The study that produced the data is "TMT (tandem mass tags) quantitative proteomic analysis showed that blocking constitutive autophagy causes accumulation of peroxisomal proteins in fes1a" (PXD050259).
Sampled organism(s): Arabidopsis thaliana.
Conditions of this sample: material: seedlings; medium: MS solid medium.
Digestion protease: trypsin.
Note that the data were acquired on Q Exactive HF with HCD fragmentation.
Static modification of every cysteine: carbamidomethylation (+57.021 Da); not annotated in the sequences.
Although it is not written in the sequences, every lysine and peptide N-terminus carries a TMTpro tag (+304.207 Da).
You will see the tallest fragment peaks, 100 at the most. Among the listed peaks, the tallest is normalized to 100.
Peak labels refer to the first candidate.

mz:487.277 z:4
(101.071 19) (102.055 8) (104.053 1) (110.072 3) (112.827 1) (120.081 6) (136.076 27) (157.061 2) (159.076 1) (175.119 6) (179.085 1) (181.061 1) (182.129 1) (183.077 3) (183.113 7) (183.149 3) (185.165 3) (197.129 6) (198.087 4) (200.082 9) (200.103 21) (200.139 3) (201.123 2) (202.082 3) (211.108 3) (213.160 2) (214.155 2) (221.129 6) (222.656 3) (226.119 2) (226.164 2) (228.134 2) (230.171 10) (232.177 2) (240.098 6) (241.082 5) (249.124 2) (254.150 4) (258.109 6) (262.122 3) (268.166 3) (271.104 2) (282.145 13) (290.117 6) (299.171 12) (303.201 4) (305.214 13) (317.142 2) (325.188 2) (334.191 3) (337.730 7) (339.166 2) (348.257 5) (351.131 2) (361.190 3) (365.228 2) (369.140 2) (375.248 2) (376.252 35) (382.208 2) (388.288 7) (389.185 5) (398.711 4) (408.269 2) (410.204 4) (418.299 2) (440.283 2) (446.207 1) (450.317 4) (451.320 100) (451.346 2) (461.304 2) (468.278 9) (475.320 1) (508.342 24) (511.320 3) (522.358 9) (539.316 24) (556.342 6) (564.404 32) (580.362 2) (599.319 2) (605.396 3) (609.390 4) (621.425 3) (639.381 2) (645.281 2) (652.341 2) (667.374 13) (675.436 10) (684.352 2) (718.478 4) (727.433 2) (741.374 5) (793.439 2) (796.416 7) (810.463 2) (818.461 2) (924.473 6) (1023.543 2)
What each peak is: 451.320 y1, 226.164 y1++, 522.358 y2, 609.390 y3, 810.463 y5, 376.252 b1, 539.316 b2, 667.374 b3, 796.416 b4, 924.473 b5, 1023.543 b6, 793.439 y5-NH3, 348.257 a1, 511.320 a2, 639.381 a3, 101.071 immonium Q, 102.055 immonium E, 136.076 immonium Y, 305.214 intact tag
Sequence: AYQEQVLSNSAK (near certain, 99%)
Chemical formula: C73[13C]14H142N18[15N]4O27
Theoretical neutral mass: 1945.0766 Da
Share of listed intensity explained: 44%
Precursor neutral mass: 1945.079 Da
Residues the ladder does not order: S8-N9